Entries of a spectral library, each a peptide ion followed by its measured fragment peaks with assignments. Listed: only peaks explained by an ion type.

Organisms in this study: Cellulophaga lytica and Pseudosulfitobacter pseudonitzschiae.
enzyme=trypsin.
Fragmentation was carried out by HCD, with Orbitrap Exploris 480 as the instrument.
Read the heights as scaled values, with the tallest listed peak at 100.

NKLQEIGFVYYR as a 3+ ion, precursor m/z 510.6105
930.51[8] [b8]
917.49[7] [y7]
804.40[100] [y6]
783.44[16] [b7]
766.41[6] [b7-17]
747.38[27] [y5]
726.42[5] [b6]
613.33[47] [b5]
600.31[62] [y4]
596.31[17] [b5-17]
595.32[7] [b5-18]
501.25[85] [y3]
356.23[6] [b3]
338.18[14] [y2]
321.15[8] [y2-17]
307.17[6] [b5^2]
243.14[7] [b2]
226.12[4] [b2-17]
205.10[7] [int. GF]
177.10[18] [int. GF-28]
175.12[15] [y1]
136.08[12] [imm. Y]
120.08[56] [imm. F]
102.05[8] [imm. E]
Confidence: near certain

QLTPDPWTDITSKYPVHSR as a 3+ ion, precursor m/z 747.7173
1403.73[8] [y12]
1302.68[7] [y11]
1187.65[8] [y10]
1074.57[21] [y9]
1000.50[29] [y17^2]
973.52[14] [y8]
949.98[61] [y16^2]
901.45[13] [y15^2]
886.49[9] [y7]
843.94[100] [y14^2]
758.40[30] [y6]
741.71[24] [parent-18^3]
702.37[11] [y12^2]
633.65[9] [y16^3]
595.33[48] [y5]
594.33[9] [y10^2]
537.27[11] [b5-18]
343.20[18] [b3]
326.17[15] [b3-17]
325.19[11] [b3-18]
242.15[25] [b2]
225.12[8] [b2-17]
224.14[9] [b2-18]
214.16[27] [a2]
213.09[18] [int. PD]
197.13[13] [int. PV]
136.08[16] [imm. Y]
Confidence: near certain

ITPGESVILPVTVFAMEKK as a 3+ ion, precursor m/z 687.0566
1375.80[15] [y12]
1262.72[22] [y11]
1149.63[100] [y10]
1052.58[12] [y9]
953.51[48] [y8]
923.02[14] [y17^2]
852.47[24] [y7]
753.40[44] [y6]
615.68[41] [y17^3]
606.33[18] [y5]
583.31[51] [int. PGESVI]
575.32[58] [y10^2]
470.22[36] [int. PGESV]
371.16[15] [int. PGES]
284.12[30] [int. PGE]
215.14[30] [b2]
187.14[44] [a2]
155.08[11] [int. PG]
147.11[12] [y1]
129.10[17] [y1-18]
120.08[21] [imm. F]
Confidence: near certain